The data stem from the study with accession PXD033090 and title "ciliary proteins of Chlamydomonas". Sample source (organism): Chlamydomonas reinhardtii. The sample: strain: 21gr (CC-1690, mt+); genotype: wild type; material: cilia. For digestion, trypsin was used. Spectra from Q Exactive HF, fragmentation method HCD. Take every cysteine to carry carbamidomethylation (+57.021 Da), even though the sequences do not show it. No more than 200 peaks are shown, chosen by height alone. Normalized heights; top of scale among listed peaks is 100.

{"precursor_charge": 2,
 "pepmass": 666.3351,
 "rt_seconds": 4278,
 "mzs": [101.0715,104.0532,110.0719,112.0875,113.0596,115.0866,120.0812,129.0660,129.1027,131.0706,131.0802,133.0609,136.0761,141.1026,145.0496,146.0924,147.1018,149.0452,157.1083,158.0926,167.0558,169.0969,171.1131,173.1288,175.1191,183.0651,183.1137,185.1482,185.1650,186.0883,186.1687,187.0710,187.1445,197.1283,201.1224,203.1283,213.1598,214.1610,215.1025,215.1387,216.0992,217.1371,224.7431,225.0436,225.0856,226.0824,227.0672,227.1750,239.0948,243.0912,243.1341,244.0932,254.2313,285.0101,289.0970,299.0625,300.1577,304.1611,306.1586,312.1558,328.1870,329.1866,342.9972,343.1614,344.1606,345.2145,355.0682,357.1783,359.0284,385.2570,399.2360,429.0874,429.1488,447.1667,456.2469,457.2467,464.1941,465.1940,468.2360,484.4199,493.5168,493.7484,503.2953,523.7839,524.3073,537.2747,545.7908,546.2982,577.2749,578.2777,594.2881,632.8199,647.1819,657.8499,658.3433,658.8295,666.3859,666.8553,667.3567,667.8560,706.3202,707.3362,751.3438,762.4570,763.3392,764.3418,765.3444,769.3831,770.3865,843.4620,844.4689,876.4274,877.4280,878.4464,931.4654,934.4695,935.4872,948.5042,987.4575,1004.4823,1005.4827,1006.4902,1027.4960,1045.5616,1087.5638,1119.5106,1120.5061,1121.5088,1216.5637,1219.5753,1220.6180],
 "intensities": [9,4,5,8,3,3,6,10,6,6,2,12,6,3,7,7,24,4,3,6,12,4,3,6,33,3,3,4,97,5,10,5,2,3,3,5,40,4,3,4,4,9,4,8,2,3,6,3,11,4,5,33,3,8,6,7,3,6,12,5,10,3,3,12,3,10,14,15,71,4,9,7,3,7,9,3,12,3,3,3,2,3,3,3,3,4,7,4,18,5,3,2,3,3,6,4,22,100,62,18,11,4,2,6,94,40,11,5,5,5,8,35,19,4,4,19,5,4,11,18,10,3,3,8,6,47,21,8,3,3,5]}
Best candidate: LVDQLGEICER
ID confidence: confident
Calculated mass: 1330.6551 Da
From protein: 1,3-beta-glucan synthase (CHLRE_13g574900v5, A0A2K3CZX6)
Protein positions: 2467-2477
Protein's organism: Chlamydomonas reinhardtii
Observed mass: 1330.656 Da
Residues the ladder does not order: L1-V2
Peak annotations: 101.0715 -> Q immonium | 112.0875 -> R-NH3 immonium | 157.1083 -> y1-H2O | 158.0926 -> y1-NH3 | 171.1131 -> internal LG | 175.1191 -> y1 | 185.1650 -> a2 | 186.1687 -> a2 M+1 | 187.0710 -> internal GE | 213.1598 -> b2 | 214.1610 -> b2 M+1 | 215.1025 -> internal VD | 215.1387 -> internal EI-CO | 216.0992 -> internal DQ-CO | 243.1341 -> internal EI | 244.0932 -> internal DQ | 300.1577 -> internal LGE | 304.1611 -> y2 | 328.1870 -> b3 | 343.1614 -> internal VDQ | 357.1783 -> internal DQL | 447.1667 -> y3-NH3 | 456.2469 -> b4 | 457.2467 -> b4 M+1 | 464.1941 -> y3 | 465.1940 -> y3 M+1 | 577.2749 -> y4 | 578.2777 -> y4 M+1 | 706.3202 -> y5 | 763.3392 -> y6 | 764.3418 -> y6 M+1 | 765.3444 -> y6 M+2 | 876.4274 -> y7 | 877.4280 -> y7 M+1 | 987.4575 -> y8-NH3 | 1004.4823 -> y8 | 1005.4827 -> y8 M+1 | 1006.4902 -> y8 M+2 | 1119.5106 -> y9 | 1120.5061 -> y9 M+1 | 1121.5088 -> y9 M+2